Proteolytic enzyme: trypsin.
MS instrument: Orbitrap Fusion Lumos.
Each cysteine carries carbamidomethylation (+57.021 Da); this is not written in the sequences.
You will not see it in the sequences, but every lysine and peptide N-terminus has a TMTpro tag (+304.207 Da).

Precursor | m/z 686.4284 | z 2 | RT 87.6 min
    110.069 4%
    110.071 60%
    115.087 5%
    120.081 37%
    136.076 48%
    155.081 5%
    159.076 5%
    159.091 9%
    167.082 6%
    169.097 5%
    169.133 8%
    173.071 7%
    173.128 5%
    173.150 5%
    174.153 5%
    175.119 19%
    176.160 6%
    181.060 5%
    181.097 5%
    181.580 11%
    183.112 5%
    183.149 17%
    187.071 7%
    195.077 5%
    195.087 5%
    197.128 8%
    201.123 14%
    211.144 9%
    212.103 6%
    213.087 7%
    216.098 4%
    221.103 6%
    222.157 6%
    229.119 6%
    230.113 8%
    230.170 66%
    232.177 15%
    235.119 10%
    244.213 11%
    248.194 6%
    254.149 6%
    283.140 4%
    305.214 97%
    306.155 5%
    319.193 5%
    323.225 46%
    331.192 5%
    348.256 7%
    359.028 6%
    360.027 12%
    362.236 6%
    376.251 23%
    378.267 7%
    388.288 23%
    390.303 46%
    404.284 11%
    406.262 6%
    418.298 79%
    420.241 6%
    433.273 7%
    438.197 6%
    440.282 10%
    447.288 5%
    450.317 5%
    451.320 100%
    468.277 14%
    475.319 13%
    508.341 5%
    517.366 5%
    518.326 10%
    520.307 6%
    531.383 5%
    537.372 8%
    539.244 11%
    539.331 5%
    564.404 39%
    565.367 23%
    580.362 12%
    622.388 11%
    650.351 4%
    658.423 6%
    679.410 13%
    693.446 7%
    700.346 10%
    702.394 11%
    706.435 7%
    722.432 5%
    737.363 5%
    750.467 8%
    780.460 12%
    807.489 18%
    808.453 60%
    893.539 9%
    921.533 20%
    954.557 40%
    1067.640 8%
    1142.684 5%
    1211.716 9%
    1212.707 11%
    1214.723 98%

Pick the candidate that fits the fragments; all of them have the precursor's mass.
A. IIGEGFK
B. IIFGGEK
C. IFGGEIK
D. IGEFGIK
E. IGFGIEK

The peptide is IFGGEIK (C). The b and y ion matches total 5 for A, 6 for B, 12 for C, 7 for D and 10 for E.

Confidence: secure
What each peak is: 120.08 (F immonium), 305.21 (intact tag), 390.30 (a1+), 418.30 (b1+), 451.32 (y1+), 537.37 (a2+), 564.40 (y2+), 565.37 (b2+), 622.39 (b3+), 679.41 (b4+), 693.45 (y3+), 750.47 (y4+), 780.46 (a5+), 807.49 (y5+), 808.45 (b5+), 893.54 (a6+), 921.53 (b6+), 954.56 (y6+)